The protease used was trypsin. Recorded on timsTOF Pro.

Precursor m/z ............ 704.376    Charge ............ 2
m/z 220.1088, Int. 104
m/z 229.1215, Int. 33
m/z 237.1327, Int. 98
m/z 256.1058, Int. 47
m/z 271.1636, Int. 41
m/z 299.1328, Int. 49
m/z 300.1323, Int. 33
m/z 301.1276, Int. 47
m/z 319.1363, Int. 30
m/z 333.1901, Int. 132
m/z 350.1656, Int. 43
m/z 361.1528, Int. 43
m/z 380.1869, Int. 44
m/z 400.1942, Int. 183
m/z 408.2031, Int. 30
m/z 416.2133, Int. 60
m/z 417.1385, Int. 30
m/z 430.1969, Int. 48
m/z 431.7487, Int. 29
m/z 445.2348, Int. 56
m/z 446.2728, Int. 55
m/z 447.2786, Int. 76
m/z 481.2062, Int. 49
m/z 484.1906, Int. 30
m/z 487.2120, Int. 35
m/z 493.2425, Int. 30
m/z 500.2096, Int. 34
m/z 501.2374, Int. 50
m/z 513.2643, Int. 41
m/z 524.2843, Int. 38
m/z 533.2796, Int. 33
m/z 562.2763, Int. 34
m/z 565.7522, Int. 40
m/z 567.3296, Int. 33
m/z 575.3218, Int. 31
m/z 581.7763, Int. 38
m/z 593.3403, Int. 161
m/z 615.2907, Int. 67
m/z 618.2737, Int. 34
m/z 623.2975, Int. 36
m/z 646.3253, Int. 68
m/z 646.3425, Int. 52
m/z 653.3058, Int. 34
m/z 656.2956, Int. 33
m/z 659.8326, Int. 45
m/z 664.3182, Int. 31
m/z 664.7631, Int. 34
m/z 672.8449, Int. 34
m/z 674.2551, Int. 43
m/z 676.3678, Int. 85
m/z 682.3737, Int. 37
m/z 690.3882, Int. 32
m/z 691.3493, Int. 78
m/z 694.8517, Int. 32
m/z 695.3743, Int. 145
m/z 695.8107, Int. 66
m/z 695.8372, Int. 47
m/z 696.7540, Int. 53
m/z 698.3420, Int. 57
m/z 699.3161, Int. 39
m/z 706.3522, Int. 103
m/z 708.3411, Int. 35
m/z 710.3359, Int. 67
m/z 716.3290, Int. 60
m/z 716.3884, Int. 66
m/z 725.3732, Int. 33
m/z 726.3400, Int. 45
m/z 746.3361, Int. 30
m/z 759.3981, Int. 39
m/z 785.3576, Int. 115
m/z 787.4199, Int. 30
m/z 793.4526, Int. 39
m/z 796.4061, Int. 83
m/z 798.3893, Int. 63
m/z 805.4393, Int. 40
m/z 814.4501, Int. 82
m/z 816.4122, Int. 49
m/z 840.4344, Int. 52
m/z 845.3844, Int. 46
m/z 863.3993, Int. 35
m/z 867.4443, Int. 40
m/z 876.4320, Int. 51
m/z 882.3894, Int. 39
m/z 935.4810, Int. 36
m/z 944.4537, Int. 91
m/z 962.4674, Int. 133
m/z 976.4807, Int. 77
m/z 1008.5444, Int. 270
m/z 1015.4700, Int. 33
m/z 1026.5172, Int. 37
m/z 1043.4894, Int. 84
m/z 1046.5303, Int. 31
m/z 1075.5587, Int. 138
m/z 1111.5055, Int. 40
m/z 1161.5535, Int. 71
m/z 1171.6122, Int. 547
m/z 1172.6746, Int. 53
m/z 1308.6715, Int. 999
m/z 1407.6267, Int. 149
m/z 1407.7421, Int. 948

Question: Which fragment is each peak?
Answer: 237.1327 [b2], 301.1276 [internal-HY], 333.1901 [y2], 400.1942 [b3], 408.2031 [b7++], 416.2133 [internal-TNTV], 446.2728 [y3], 501.2374 [b4], 593.3403 [y4], 615.2907 [b5], 646.3253 [y10-NH3++], 695.3743 [precursor-H2O++], 699.3161 [b6-NH3], 716.3290 [b6], 793.4526 [y6], 944.4537 [b8-H2O], 962.4674 [b8], 1008.5444 [y8], 1075.5587 [b9], 1171.6122 [y9], 1308.6715 [y10]

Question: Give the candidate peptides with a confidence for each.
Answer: VHYTNTVFLWK [near certain]